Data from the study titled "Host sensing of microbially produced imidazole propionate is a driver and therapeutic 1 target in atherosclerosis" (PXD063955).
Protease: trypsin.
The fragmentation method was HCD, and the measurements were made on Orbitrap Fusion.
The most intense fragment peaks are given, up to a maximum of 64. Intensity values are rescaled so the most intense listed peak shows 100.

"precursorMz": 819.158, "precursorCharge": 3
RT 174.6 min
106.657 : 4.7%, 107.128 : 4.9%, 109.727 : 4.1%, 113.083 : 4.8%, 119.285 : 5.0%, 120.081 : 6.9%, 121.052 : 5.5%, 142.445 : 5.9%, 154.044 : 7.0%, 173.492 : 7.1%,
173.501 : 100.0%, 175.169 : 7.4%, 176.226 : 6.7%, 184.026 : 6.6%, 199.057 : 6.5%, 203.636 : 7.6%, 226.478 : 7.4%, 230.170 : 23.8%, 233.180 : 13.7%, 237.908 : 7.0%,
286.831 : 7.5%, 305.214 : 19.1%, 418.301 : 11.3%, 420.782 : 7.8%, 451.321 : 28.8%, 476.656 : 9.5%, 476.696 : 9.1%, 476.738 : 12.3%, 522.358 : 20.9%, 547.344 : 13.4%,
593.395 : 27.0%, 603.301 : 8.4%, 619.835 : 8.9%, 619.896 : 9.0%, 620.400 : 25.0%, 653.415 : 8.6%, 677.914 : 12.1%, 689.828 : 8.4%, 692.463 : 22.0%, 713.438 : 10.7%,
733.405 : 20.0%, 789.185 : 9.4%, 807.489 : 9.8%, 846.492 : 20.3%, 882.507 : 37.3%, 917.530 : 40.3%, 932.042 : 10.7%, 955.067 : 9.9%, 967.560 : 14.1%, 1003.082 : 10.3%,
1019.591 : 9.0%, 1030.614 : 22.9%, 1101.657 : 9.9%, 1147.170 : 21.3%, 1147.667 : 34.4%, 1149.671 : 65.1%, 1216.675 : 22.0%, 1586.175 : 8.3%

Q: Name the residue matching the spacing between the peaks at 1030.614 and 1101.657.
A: Subtraction gives 71.043, which matches the residue mass of alanine (A) (71.037).

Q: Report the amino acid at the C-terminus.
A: It is lysine (K).

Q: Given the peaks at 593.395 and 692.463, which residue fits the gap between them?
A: The residue matching the gap of 99.068 is valine (V), residue mass 99.068.

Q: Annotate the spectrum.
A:
917.530  b6
882.507  b11 2+
451.321  y1
593.395  y3
620.400  y6 2+
1030.614  b7
692.463  y4
1216.675  b9
522.358  y2
846.492  b5
733.405  b4
305.214  tag ion
967.560  b13 2+
547.344  b2
677.914  y7 2+
418.301  b1
713.438  y8 2+
932.042  b12 2+
1003.082  b14 2+
955.067  y13 2+
1101.657  b8
807.489  y5
1019.591  y14 2+

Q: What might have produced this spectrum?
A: (+304.21)-LEGELALADK(+304.21)DVAAK(+304.21) [firm]